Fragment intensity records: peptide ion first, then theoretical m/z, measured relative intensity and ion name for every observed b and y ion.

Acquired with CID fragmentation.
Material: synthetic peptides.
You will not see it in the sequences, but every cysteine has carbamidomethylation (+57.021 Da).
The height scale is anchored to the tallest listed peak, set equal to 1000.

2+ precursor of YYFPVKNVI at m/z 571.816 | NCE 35
{231.170, 10} <y2>
{327.134, 580} <b2>
{345.213, 30} <y3>
{408.753, 200} <y7++>
{456.734, 50} <b7++>
{473.308, 50} <y4>
{474.202, 460} <b3>
{506.269, 730} <b8++>
{669.429, 1000} <y6>
{670.324, 330} <b5>
{798.419, 40} <b6>
{816.498, 750} <y7>
{912.461, 130} <b7>
{979.561, 10} <y8>
{1011.530, 450} <b8>

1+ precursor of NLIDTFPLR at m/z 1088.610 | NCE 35
{385.256, 40} <y3>
{532.324, 40} <y4>
{557.293, 10} <b5>
{633.372, 1000} <y5>
{704.361, 20} <b6>
{748.399, 40} <y6>
{861.483, 10} <y7>
{974.567, 20} <y8>

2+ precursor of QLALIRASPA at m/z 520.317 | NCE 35
{187.108, 680} <y2>
{242.150, 160} <b2>
{274.140, 80} <y3>
{313.187, 120} <b3>
{364.227, 40} <y7++>
{399.745, 80} <y8++>
{426.271, 120} <b4>
{427.266, 120} <b8++>
{456.287, 80} <y9++>
{475.793, 1000} <b9++>
{501.278, 600} <y5>
{539.355, 80} <b5>
{614.362, 600} <y6>
{695.456, 80} <b6>
{727.446, 200} <y7>
{766.493, 40} <b7>
{798.483, 520} <y8>
{853.525, 640} <b8>

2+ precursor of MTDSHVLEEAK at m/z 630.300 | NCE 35
{218.150, 500} <y2>
{233.095, 143} <b2>
{286.610, 143} <b5++>
{295.163, 143} <y5++>
{347.193, 214} <y3>
{348.122, 143} <b3>
{392.687, 143} <b7++>
{413.227, 428} <y7++>
{435.154, 143} <b4>
{456.743, 714} <y8++>
{457.208, 214} <b8++>
{476.235, 428} <y4>
{514.256, 1000} <y9++>
{521.729, 143} <b9++>
{557.248, 286} <b10++>
{564.780, 929} <y10++>
{572.213, 428} <b5>
{589.319, 1000} <y5>
{671.282, 714} <b6>
{688.388, 786} <y6>
{784.366, 428} <b7>
{825.446, 571} <y7>
{912.479, 500} <y8>
{913.408, 643} <b8>
{1027.505, 786} <y9>
{1042.451, 1000} <b9>
{1113.488, 500} <b10>
{1128.553, 286} <y10>

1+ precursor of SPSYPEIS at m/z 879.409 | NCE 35
{348.177, 20} <y3>
{435.187, 90} <b4>
{445.229, 950} <y4>
{532.240, 20} <b5>
{608.293, 160} <y5>
{661.283, 130} <b6>
{695.325, 40} <y6>
{774.367, 1000} <b7>

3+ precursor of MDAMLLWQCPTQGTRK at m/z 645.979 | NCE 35
{247.075, 90} <b2>
{318.112, 160} <b3>
{394.225, 30} <y7++>
{449.152, 50} <b4>
{474.240, 100} <y8++>
{538.269, 160} <y9++>
{562.236, 120} <b5>
{589.342, 20} <y5>
{631.309, 900} <y10++>
{675.320, 130} <b6>
{687.851, 890} <y11++>
{690.389, 20} <y6>
{744.393, 890} <y12++>
{787.442, 10} <y7>
{809.913, 370} <y13++>
{845.432, 1000} <y14++>
{861.400, 50} <b7>
{895.413, 10} <b15++>
{902.945, 760} <y15++>
{989.458, 20} <b8>

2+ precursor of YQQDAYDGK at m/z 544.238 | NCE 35
{204.134, 80} <y2>
{292.129, 510} <b2>
{319.161, 100} <y3>
{398.677, 20} <y7++>
{420.188, 90} <b3>
{462.707, 90} <y8++>
{482.225, 110} <y4>
{535.215, 410} <b4>
{553.262, 80} <y5>
{606.252, 30} <b5>
{668.289, 290} <y6>
{769.315, 50} <b6>
{796.347, 1000} <y7>
{884.342, 90} <b7>
{924.406, 20} <y8>